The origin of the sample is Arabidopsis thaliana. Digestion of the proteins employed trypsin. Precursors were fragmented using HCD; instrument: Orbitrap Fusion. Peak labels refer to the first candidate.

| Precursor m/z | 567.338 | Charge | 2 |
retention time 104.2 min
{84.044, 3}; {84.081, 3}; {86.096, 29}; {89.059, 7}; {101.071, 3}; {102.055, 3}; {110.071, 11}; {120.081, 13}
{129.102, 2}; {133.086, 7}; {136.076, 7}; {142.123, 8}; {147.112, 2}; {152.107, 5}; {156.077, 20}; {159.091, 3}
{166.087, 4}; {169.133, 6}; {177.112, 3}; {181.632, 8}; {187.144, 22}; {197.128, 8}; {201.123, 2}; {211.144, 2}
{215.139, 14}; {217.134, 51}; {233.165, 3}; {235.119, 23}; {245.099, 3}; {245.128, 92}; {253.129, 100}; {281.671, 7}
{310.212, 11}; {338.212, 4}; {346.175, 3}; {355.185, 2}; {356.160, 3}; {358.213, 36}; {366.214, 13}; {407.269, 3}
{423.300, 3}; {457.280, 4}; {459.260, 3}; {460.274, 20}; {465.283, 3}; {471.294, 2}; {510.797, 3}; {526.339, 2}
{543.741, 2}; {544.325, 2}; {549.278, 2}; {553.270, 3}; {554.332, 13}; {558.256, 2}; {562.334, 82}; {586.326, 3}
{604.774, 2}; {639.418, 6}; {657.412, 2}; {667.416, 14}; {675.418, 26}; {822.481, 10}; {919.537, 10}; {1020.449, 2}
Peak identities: y2 at 253.129, internal PF at 245.128, y5 at 562.334, internal PF-CO at 217.134, internal PFL at 358.213, Imm-L/I at 86.096, y6 at 675.418, y2-H2O at 235.119, a2 at 187.144, y1 at 156.077, y8++ at 460.274, internal PFLPVL at 667.416, b2 at 215.139, b5-H2O at 554.332, y3 at 366.214, Imm-F at 120.081, internal LPV at 310.212, Imm-H at 110.071, y8 at 919.537, y7 at 822.481, b2-H2O at 197.128, y5++ at 281.671, internal FLPV at 457.280, y6++ at 338.212, b4 at 459.260, y4 at 465.283, internal TPF at 346.175, y9++ at 510.797, internal LP at 211.144
Ranked matches:
- LTPFLPVLPH: 0.99
PTMs: none; Backbone bonds with an ion: 9 of 9; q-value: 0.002; Peptide ends: one end was not made by the enzyme; Stretches of unproven order: none